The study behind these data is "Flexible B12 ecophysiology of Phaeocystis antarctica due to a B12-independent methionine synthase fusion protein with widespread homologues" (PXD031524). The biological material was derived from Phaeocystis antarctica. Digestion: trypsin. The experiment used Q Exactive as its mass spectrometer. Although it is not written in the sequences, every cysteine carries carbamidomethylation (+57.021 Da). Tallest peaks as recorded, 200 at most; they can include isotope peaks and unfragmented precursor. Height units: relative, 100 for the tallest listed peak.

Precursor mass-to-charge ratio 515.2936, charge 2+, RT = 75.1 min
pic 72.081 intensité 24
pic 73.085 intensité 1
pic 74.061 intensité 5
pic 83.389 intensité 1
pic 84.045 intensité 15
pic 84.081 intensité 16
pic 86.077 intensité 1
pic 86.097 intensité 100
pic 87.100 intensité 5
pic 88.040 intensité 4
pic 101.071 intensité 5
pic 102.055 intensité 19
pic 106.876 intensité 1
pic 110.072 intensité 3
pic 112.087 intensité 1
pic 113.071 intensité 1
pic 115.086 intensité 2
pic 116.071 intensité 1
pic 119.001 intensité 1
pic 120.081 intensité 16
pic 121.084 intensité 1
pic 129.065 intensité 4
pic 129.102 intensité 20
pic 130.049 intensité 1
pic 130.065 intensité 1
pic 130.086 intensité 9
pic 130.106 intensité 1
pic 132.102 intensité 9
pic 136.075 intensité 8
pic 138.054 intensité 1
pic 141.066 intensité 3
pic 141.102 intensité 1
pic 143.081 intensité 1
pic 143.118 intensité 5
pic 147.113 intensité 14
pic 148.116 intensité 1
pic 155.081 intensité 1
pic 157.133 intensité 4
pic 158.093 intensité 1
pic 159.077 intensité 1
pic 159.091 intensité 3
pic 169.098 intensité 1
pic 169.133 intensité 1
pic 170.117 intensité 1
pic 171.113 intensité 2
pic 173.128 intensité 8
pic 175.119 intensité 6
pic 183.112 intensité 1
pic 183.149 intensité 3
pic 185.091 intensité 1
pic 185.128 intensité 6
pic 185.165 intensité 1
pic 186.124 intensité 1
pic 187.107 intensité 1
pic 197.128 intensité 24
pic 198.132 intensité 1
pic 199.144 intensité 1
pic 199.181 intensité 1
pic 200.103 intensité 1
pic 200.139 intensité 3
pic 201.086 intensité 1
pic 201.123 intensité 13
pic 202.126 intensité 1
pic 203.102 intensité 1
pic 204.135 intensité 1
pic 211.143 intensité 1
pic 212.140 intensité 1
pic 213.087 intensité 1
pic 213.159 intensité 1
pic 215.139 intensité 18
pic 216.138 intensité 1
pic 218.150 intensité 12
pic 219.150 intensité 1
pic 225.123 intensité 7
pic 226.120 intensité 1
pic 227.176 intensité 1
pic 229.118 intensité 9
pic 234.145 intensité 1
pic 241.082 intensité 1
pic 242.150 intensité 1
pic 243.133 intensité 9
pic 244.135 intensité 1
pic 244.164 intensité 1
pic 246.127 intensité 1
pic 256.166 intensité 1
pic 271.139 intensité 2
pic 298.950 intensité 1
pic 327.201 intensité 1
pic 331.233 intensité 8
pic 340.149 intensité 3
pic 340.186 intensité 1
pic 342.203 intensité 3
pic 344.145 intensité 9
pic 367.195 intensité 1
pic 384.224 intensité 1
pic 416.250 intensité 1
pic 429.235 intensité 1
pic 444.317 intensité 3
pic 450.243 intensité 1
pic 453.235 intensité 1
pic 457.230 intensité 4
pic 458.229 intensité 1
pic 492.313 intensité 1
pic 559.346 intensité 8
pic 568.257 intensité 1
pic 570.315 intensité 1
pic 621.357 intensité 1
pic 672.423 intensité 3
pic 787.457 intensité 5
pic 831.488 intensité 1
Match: ELDLDIIAK
Reliability: 99%
Could also be: -
PTMs: none | Elemental formula: C46H80N10O16 | Calculated mass: 1028.5754 Da | Precursor error: -2.6 ppm | Bond coverage: 7 of 8 | Protein match: AAA+ ATPase domain-containing protein (PANT1444_LOCUS16440, A0A7S0HTR0) | Residues: 89-97 | Neutral mass: 1028.573 Da | Residues whose order the peaks leave open: E1-L2
Peak identities: 84.05 [imm E-H2O]; 84.08 [imm K-NH3]; 86.10 [imm L/I]; 87.10 [imm L/I isotope]; 88.04 [imm D]; 102.06 [a1+]; 129.10 [y1-H2O+]; 130.09 [y1-NH3+]; 147.11 [y1+]; 148.12 [y1+ isotope]; 157.13 [internal IA-CO]; 185.13 [internal IA]; 199.18 [internal II-CO]; 200.14 [y2-H2O+]; 201.12 [y2-NH3+]; 202.13 [y2-NH3+ isotope]; 215.14 [a2+]; 218.15 [y2+]; 219.15 [y2+ isotope]; 225.12 [b2-H2O+]; 227.18 [internal II]; 229.12 [internal LD]; 243.13 [b2+]; 244.14 [b2+ isotope]; 331.23 [y3+]; 340.15 [b3-H2O+]; 342.20 [internal LDL]; 344.15 [internal DLD]; 444.32 [y4+]; 453.24 [b4-H2O+]; 457.23 [internal LDLD]; 458.23 [internal LDLD isotope]; 559.35 [y5+]; 568.26 [b5-H2O+]; 672.42 [y6+]; 787.46 [y7+]